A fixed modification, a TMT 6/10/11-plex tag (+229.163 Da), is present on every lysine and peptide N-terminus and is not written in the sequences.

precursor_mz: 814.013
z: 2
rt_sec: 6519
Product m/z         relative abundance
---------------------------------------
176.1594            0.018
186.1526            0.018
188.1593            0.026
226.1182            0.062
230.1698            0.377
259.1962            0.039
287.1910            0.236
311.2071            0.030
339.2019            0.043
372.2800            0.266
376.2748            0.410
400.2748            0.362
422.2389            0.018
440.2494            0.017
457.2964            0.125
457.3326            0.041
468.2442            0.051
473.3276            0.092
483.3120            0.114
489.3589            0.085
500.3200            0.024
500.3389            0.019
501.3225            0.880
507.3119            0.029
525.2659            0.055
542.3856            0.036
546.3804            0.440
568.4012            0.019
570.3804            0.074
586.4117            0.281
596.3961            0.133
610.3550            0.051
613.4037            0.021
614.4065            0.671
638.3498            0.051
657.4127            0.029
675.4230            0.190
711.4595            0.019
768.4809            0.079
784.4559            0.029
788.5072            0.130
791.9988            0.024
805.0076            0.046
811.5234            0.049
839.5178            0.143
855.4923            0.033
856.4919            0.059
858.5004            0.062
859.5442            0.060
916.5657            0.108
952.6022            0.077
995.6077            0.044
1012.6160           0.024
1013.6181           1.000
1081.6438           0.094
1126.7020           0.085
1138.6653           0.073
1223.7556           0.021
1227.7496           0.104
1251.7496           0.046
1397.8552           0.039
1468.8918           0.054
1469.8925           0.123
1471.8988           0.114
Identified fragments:
- y1, 376.2748
- y2, 489.3589
- y3, 546.3804
- y4, 675.4230
- y5, 788.5072
- y6, 859.5442
- y7, 916.5657
- y8, 1013.6181
- y8++, 507.3119
- y9, 1126.7020
- y10, 1227.7496
- b1, 287.1910
- b2, 400.2748
- b3, 501.3225
- b4, 614.4065
- b5, 711.4595
- b6, 768.4809
- b7, 839.5178
- b8, 952.6022
- b9, 1081.6438
- b10, 1138.6653
- b11, 1251.7496
- y4-H2O, 657.4127
- y8-H2O, 995.6077
- b3-H2O, 483.3120
- b4-H2O, 596.3961
- a1, 259.1962
- a2, 372.2800
- a3, 473.3276
- a4, 586.4117
- a7, 811.5234
- a11, 1223.7556
- precursor-H2O++, 805.0076
- internal-PGA, 226.1182
- internal-LPGA, 339.2019
- internal-PGALE, 468.2442
- internal-PGALEG, 525.2659
- whole tag, 230.1698
First choice: GITLPGALEGIK - secure
Mods: only the fixed ones
Monoisotopic mass: 1626.0122 Da
Intensity explained: 86%
Cleavages seen: 11 of 11
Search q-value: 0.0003
Observed mass: 1626.011 Da

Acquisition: The sample analysed here came from Drosophila melanogaster. The sample: run type: fraction series; strain: w1118; material: thorax (skeletal muscle), male; mixed conditions: age 1 week and 8 weeks; fraction: 4. Proteolysis: trypsin. Which instrument and fragmentation? Orbitrap Fusion and HCD.